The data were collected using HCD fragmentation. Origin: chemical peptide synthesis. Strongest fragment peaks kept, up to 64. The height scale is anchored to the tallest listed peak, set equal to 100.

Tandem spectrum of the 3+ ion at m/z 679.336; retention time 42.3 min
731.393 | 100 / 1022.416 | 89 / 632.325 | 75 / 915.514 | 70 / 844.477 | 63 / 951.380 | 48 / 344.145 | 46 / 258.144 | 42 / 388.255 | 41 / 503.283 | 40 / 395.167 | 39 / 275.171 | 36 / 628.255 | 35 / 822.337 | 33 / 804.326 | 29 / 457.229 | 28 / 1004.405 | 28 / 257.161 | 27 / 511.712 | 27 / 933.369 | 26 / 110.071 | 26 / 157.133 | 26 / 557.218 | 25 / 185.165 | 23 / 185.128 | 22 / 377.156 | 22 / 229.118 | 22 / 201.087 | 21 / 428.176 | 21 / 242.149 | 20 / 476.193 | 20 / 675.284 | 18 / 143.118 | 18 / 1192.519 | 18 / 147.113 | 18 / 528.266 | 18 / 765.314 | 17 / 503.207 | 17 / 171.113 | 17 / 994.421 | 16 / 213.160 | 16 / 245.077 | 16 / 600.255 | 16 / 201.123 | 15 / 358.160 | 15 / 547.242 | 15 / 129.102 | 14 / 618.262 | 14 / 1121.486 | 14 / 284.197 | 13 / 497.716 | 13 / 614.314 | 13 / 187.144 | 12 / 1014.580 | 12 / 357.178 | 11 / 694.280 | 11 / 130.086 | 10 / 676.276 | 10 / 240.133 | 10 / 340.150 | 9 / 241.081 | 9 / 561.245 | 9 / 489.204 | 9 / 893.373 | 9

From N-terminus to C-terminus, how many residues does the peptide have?
Residues: 19.

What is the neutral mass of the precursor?
In daltons, 2034.986, from (m/z − 1.00728) × 3.

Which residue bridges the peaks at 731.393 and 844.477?
Subtraction gives 113.084, which matches the residue mass of leucine or isoleucine (L/I) (113.084).

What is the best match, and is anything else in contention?
EQHPGSGEEAVALVEDLQK
Confidence in the match: almost certain, 99%
Other candidates: -

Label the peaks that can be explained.
147.11 (y1) | 275.17 (y2) | 388.26 (y3) | 503.28 (y4) | 632.33 (y5) | 731.39 (y6) | 844.48 (y7) | 915.51 (y8) | 1014.58 (y9) | 395.17 (b3) | 822.34 (b8) | 951.38 (b9) | 476.19 (b9 2+) | 1022.42 (b10) | 511.71 (b10 2+) | 1121.49 (b11) | 561.25 (b11 2+) | 1192.52 (b12) | 129.10 (y1-H2O) | 130.09 (y1-NH3) | 257.16 (y2-H2O) | 258.14 (y2-NH3) | 614.31 (y5-H2O) | 241.08 (b2-NH3) | 377.16 (b3-H2O) | 618.26 (b6-H2O) | 675.28 (b7-H2O) | 804.33 (b8-H2O) | 933.37 (b9-H2O) | 1004.41 (b10-H2O) | 994.42 (a10) | 143.12 (internal-AV-CO) | 157.13 (internal-AL-CO) | 171.11 (internal-AV) | 185.13 (internal-AL) | 185.17 (internal-LV-CO) | 201.09 (internal-EA) | 201.12 (internal-VE-CO) | 213.16 (internal-LV) | 229.12 (internal-VE) | 242.15 (internal-LQ) | 245.08 (internal-ED) | 284.20 (internal-VAL) | 340.15 (internal-EDL-H2O) | 344.15 (internal-VED) | 357.18 (internal-DLQ) | 358.16 (internal-EDL) | 428.18 (internal-PGSGE) | 457.23 (internal-LVED) | 557.22 (internal-PGSGEE) | 110.07 (imm(H))

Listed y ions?
y1, y2, y3, y4, y5, y6, y7, y8 and y9.

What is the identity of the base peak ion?
m/z 731.393: y6, the last 6 residues (VEDLQK), charge 1+.